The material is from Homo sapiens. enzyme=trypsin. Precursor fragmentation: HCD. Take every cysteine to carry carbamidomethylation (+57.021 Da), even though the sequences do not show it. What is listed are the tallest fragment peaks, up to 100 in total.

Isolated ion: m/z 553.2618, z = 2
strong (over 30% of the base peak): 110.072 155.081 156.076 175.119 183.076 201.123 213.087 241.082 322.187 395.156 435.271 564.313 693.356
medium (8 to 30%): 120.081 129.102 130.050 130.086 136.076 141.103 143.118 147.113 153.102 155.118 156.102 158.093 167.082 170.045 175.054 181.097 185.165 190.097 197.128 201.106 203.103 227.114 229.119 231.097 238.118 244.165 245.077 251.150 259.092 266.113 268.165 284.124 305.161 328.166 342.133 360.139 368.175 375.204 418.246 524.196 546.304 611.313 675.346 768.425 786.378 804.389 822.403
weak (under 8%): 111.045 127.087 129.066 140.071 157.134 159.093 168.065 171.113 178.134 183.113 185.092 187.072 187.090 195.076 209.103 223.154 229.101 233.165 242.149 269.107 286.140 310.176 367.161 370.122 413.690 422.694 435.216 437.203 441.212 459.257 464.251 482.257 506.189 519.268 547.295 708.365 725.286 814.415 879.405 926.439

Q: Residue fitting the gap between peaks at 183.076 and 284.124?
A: Measured gap 101.048 versus residue mass 101.048: a match to threonine (T).

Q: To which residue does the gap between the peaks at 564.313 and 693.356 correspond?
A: A difference of 129.043 is observed; it matches glutamate (E), residue mass 129.043.

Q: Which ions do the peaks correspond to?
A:
m/z 175.119: y(1) +R
m/z 322.187: y(2) +F
m/z 435.271: y(3) +L
m/z 564.313: y(4) +E
m/z 693.356: y(5) +E
m/z 822.403: y(6) +E
m/z 183.076: b(2) +(-17.03)-QA
m/z 284.124: b(3) +T
m/z 158.093: y(1)-NH3
m/z 305.161: y(2)-NH3
m/z 418.246: y(3)-NH3
m/z 546.304: y(4)-H2O
m/z 675.346: y(5)-H2O
m/z 804.389: y(6)-H2O
m/z 266.113: b(3)-H2O
m/z 395.156: b(4)-H2O
m/z 524.196: b(5)-H2O
m/z 155.081: a(2)
m/z 203.103: internal TE-CO
m/z 213.087: internal TE-H2O
m/z 231.097: internal TE
m/z 241.082: internal EE-H2O
m/z 259.092: internal EE
m/z 360.139: internal TEE
m/z 120.081: imm(F)

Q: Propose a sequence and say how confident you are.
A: (-17.03)-QATEEELFR
Posterior probability: 99%